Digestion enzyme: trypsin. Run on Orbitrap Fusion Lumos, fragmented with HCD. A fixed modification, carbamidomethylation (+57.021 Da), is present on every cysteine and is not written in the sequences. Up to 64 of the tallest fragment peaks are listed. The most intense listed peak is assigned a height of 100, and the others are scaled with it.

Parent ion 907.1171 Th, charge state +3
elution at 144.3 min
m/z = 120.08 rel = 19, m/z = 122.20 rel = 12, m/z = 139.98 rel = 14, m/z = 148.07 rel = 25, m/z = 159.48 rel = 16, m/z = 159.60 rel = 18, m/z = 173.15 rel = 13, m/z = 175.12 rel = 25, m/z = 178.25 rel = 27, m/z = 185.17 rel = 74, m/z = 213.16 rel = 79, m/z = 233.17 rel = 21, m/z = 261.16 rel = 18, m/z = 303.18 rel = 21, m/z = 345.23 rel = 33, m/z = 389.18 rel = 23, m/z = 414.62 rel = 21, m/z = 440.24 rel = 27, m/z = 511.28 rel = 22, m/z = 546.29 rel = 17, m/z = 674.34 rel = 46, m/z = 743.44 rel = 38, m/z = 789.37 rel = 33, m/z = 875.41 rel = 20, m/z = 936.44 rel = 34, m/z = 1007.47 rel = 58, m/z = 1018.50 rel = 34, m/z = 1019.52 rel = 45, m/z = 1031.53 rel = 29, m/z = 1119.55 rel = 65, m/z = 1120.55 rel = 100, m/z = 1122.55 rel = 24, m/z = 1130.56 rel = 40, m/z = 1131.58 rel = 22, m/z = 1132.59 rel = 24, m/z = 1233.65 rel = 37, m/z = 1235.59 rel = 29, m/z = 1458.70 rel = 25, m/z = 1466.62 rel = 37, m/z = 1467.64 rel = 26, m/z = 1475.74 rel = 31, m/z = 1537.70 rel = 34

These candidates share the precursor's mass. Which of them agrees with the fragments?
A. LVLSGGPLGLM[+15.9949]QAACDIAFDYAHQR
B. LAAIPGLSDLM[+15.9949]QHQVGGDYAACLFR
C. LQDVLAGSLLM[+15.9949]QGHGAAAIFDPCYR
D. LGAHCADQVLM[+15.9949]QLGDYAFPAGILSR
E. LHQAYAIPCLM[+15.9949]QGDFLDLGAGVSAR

A - LVLSGGPLGLM[+15.9949]QAACDIAFDYAHQR.

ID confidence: almost certain, 99%
Peak labels: {"imm. F": 120.08, "y1": 175.12, "a2": 185.17, "b2": 213.16, "y2": 303.18, "y3": 440.24, "y4": 511.28, "y5": 674.34, "y6": 789.37, "y7": 936.44, "y8": 1007.47, "y9": 1120.55, "y10": 1235.59, "y12": 1466.62, "y13": 1537.70}